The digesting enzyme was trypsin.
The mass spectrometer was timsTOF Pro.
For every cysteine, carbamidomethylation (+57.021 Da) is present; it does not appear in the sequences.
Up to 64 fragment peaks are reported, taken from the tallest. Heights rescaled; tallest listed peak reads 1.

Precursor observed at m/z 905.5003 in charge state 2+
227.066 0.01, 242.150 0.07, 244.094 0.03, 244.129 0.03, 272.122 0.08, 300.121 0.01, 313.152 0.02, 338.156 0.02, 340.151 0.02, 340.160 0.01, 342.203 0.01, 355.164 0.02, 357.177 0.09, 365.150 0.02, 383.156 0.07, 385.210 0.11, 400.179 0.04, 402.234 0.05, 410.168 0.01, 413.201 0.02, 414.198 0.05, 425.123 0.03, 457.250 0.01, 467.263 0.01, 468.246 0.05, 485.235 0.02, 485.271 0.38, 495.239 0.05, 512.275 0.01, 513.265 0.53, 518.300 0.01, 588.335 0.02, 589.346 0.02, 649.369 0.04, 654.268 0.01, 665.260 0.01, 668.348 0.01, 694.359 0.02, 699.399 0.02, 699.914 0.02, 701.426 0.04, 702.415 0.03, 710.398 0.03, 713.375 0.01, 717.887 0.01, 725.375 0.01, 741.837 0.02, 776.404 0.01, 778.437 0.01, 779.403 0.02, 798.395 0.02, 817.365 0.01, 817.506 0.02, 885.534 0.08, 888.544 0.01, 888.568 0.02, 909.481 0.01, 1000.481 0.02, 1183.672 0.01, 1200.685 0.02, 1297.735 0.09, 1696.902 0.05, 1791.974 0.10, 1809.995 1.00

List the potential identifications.
LQDGVPDSIALLAEAGIK
ID confidence: confident, 99%

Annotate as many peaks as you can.
prec+ = 1809.995, b5+ = 513.265, a5+ = 485.271, internal LAEA = 385.210, y13+ = 1297.735, b3+ = 357.177, internal DGV = 272.122, y9+ = 885.534, b2+ = 242.150, b4+ = 414.198, y17+ = 1696.902, y13++ = 649.369, y7+ = 701.426, y6+ = 588.335, b3-NH3+ = 340.151, y12+ = 1200.685, internal PDSI = 413.201, internal PDS = 300.121